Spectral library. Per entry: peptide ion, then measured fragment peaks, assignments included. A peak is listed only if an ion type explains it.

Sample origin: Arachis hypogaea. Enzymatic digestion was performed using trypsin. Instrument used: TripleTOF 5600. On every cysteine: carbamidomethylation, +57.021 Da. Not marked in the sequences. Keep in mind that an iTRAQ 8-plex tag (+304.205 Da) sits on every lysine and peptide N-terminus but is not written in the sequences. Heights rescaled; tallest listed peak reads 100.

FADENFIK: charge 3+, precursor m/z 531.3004
x=102.053 y=5 "immonium E"
x=217.083 y=6 "internal-DE-CO"
x=245.078 y=9 "internal-DE"
x=305.210 y=17 "intact tag"
x=424.286 y=18 "a1"
x=451.314 y=100 "y1"
x=452.283 y=70 "b1"
x=523.317 y=31 "b2"
x=564.400 y=42 "y2"
x=638.344 y=76 "b3"
x=711.464 y=5 "y3"
x=739.394 y=7 "a4"
x=767.387 y=33 "b4"
x=853.431 y=6 "a5"
x=881.430 y=72 "b5"
x=1000.504 y=8 "a6"
x=1028.498 y=5 "b6"
Reliability: confident

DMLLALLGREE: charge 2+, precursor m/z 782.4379
x=259.094 y=21 "y2-H2O"
x=420.241 y=100 "b1"
x=490.226 y=17 "y4"
x=551.281 y=26 "b2"
x=664.376 y=23 "b3"
x=716.400 y=14 "y6"
x=777.445 y=26 "b4"
x=787.440 y=32 "y7"
x=848.480 y=20 "b5"
x=900.507 y=25 "y8"
x=961.587 y=18 "b6"
x=1013.601 y=15 "y9"
x=1144.621 y=57 "y10"
Reliability: confident